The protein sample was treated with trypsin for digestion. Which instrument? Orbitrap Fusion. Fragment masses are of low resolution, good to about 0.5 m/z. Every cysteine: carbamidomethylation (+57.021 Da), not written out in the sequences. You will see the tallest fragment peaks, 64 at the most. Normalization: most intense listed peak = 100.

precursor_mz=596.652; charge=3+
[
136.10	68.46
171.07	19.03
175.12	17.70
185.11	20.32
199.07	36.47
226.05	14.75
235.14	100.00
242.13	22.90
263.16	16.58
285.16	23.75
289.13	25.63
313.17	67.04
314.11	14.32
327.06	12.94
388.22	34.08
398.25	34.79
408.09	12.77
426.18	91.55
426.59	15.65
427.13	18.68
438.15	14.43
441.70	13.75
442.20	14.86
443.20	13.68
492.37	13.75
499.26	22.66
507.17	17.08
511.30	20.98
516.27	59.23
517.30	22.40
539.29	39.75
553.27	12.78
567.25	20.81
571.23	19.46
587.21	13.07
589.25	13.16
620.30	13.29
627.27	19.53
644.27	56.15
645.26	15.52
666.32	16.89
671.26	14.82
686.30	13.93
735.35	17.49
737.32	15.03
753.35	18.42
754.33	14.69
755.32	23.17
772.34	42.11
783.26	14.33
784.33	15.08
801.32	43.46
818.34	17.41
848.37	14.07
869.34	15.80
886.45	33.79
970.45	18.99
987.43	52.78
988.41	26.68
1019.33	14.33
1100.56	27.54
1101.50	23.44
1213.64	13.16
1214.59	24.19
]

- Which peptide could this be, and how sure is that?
  YVPSGAIITNQQQVNR (confidence 99%)

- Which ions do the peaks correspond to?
  immonium Y 136.10
y1 175.12
a2 235.14
b2 263.16
y2 289.13
y3 388.22
y4-NH3 499.26
y4 516.27
y4 13C 517.30
y5-NH3 627.27
y5 644.27
y5 13C 645.26
y12++ 671.26
y6-NH3 755.32
y6 772.34
b8 801.32
y7 886.45
y8-NH3 970.45
y8 987.43
y8 13C 988.41
y9 1100.56
y9 13C 1101.50
y10 1213.64

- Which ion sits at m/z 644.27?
  The ion at m/z 644.27 is y5, corresponding to the last 5 residues (QQVNR), charge 1+.

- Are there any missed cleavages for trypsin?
  The peptide contains none.